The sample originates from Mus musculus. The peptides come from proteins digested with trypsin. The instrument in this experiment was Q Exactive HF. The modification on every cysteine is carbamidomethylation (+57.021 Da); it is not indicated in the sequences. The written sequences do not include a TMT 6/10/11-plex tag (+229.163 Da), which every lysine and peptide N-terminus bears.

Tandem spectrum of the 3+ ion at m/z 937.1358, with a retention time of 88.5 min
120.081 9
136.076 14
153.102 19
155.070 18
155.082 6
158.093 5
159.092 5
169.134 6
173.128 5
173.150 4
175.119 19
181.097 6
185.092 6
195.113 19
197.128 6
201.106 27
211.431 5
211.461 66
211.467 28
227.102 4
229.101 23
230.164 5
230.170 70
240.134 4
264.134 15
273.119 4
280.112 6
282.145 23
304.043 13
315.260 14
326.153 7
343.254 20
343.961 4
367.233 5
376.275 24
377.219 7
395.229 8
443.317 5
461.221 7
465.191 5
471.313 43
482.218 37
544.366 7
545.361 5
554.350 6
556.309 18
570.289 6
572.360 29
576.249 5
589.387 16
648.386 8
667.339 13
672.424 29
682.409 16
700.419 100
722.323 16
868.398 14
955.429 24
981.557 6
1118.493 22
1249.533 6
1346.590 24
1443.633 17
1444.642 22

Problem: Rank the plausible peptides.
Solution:
1) LQTQPPSLSGQPPMYSGTLDCFR 99%

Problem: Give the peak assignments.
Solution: {"700.419": "b4", "230.170": "cleaved tag", "471.313": "b2", "482.218": "y3", "572.360": "b3", "672.424": "a4", "201.106": "int(PM-CO)", "1346.590": "y11", "955.429": "y8", "229.101": "int(PM)", "282.145": "int(PPS)", "1444.642": "y12 13C", "1118.493": "y9", "343.254": "b1", "175.119": "y1", "195.113": "int(PP)", "1443.633": "y12", "722.323": "y12 2+", "682.409": "b4-H2O", "264.134": "int(PPS-H2O)", "136.076": "immonium Y", "868.398": "y7", "315.260": "a1", "120.081": "immonium F", "395.229": "int(PPSL)", "544.366": "a3", "326.153": "int(PPM)", "554.350": "b3-H2O", "185.092": "int(PS)", "570.289": "int(PSLSGQ)", "1249.533": "y10", "981.557": "b7", "158.093": "y1-NH3", "576.249": "int(PPMYS)", "465.191": "y3-NH3", "443.317": "a2", "273.119": "int(SGQ)"}

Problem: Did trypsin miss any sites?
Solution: No site was missed.

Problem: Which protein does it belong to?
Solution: Mitochondrial carnitine/acylcarnitine carrier protein (Slc25a20, Q9Z2Z6), residues 38 to 60.

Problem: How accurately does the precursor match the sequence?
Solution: The calculated m/z equals 937.1332; accordingly, the error equals +2.8 ppm.

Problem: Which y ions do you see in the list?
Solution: y1, y3, y7, y8, y9, y10, y11 and y12.